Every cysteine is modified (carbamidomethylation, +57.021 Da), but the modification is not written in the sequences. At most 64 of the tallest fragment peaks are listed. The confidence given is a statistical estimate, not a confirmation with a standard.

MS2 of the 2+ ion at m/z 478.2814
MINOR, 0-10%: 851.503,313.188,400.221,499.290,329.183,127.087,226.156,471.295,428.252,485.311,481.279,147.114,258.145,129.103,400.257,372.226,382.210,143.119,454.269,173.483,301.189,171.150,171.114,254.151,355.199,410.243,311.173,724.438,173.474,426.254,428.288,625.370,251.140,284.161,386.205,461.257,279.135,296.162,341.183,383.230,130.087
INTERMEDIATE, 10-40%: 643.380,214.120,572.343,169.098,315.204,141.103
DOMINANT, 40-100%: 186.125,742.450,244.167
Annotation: 147.114 = y1 | 244.167 = y2 | 315.204 = y3 | 428.288 = y4 | 485.311 = y5 | 572.343 = y6 | 643.380 = y7 | 742.450 = y8 | 214.120 = b2 | 313.188 = b3 | 129.103 = y1-H2O | 130.087 = y1-NH3 | 226.156 = y2-H2O | 625.370 = y7-H2O | 724.438 = y8-H2O | 296.162 = b3-NH3 | 186.125 = a2 | 141.103 = AP-CO internal | 143.119 = VA-CO internal | 169.098 = AP internal | 171.114 = VA internal | 258.145 = VAS internal | 329.183 = ASGL internal
Match: NVVASGLAPK
Conf.: 0.99
PTMs: none | Molecular formula: C42H74N12O13 | Precursor mass error: -1.7 ppm | Backbone bonds with an ion: 8 of 9 | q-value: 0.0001 | Organism: Nitratidesulfovibrio vulgaris | Neutral mass: 954.548 Da | Stretches of unproven order: N1-V2

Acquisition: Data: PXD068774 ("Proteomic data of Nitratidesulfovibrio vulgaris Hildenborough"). Sample organism: Nitratidesulfovibrio vulgaris str. Hildenborough. Cell pellets freeze-thaw lysed, deoxycholate, DTT/IAA, in-solution trypsin digestion, BSA spike, C18 ziptip desalting; nanoLC C18 120-min gradient, Orbitrap Fusion positive mode, CID MS2 in ion trap, label-free. Experimental condition: strain: Hildenborough DSM 644; material: whole cell pellet; treatment: no sulfamethoxazole; dose: 0 µM; medium: hydrogen, acetate, sulfate; time: day 31, late stationary phase; extract: tryptic digest of crude extract. Proteolytic enzyme: trypsin. MS2 spectra: HCD, acquired on Orbitrap Fusion.